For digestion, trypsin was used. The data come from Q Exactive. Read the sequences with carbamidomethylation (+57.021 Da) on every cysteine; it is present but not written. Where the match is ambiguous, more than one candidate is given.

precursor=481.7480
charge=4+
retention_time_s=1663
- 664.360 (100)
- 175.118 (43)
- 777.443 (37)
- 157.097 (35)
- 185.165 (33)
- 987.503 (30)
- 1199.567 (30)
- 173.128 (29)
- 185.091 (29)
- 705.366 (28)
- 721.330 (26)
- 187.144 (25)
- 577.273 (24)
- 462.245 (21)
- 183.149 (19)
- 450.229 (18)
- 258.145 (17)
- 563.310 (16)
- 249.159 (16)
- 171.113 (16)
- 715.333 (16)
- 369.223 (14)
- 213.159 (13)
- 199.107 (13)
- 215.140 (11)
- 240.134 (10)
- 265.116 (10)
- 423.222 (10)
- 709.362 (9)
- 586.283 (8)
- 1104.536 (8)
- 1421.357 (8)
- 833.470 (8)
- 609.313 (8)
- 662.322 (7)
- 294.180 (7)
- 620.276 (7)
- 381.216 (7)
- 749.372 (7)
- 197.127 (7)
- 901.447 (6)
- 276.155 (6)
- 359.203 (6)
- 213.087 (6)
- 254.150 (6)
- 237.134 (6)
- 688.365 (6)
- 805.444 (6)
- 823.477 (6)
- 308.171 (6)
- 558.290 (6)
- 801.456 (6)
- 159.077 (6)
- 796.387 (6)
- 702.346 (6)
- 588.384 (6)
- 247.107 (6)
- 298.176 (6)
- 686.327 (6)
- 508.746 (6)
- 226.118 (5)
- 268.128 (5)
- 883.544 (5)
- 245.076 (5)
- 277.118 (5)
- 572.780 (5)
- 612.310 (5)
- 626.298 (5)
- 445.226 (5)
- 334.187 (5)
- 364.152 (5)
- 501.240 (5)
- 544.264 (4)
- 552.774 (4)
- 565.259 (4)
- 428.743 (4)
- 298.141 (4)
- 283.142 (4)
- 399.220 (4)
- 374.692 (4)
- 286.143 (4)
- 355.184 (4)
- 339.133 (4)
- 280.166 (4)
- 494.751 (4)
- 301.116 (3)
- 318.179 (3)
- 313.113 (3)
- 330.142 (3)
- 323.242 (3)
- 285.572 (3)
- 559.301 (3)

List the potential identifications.
SPTIKPTPDGSKEYFEK (confidence 99%)

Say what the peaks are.
157.097 [a2], 185.091 [b2], 258.145 [a3], 268.128 [b3-H2O], 276.155 [y2], 286.143 [b3], 381.216 [b4-H2O], 399.220 [b4], 423.222 [y3], 586.283 [y4], 715.333 [y5], 805.444 [b8-NH3], 1199.567 [y10]

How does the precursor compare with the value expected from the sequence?
Using the theoretical m/z of 481.7479, one obtains an error of +0.2 ppm.

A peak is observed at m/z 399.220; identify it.
The signal at m/z 399.220 is annotated b4: the first 4 residues (SPTI), charge 1+.

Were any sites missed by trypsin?
The enzyme failed to cut after K12, giving a count of 1.